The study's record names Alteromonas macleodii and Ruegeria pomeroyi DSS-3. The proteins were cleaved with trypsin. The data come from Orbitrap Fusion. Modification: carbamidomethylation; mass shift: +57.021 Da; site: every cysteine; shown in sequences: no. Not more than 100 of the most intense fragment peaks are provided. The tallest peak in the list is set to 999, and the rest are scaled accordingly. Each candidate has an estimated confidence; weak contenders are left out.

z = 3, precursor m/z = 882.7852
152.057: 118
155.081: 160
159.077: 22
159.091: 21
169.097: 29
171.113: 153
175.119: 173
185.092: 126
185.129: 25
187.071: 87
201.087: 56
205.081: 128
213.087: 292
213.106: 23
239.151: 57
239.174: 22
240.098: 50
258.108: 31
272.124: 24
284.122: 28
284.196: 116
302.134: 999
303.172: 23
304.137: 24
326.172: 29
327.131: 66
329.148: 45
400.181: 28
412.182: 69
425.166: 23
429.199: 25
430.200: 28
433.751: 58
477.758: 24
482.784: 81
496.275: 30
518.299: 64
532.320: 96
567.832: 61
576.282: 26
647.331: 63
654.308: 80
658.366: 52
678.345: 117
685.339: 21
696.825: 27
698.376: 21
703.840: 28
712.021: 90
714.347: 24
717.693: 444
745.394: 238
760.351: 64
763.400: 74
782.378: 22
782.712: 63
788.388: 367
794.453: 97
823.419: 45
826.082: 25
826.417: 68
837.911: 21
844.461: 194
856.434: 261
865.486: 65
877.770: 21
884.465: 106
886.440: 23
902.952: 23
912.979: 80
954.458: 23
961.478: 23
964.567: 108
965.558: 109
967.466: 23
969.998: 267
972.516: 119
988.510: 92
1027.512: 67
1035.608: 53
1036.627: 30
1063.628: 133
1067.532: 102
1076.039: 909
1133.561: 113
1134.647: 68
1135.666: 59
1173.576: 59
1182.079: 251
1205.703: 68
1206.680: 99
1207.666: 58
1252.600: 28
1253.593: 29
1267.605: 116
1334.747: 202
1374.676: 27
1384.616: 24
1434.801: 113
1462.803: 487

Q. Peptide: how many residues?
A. 24 residues long.

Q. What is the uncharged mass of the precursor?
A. Mass (neutral) 2645.334 Da, computed as (m/z − 1.00728) × 3.

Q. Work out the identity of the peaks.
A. 175.12 y1 | 303.17 y2 | 658.37 y6 | 745.39 y7 | 844.46 y8 | 972.52 y9 | 763.40 y13^2 | 856.43 y15^2 | 912.98 y16^2 | 970.00 y17^2 | 1027.51 y18^2 | 1076.04 y19^2 | 1133.56 y20^2 | 1182.08 y21^2 | 788.39 y21^3 | 826.08 y22^3 | 171.11 b2 | 284.20 b3 | 496.28 b5 | 837.91 b15^2 | 477.76 y9-H2O^2 | 961.48 y17-NH3^2 | 1067.53 y19-NH3^2 | 1173.58 y21-NH3^2 | 326.17 LPD internal | 327.13 PDN internal | 400.18 DNIG internal | 425.17 PDPD internal | 826.42 y22^3 isotope

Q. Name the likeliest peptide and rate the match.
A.
  LGLPDPDNIGERYPHQVSGGQLQR - 99%
Looks chimeric with: VRPGVAVDAVVAAEQPGE, charge 2, m/z 882.47; its peaks: 205.08 y2 | 302.13 y3 | 794.45 b8 | 865.49 b9 | 1063.63 b11 | 1205.70 b13 | 1334.75 b14 | 1462.80 b15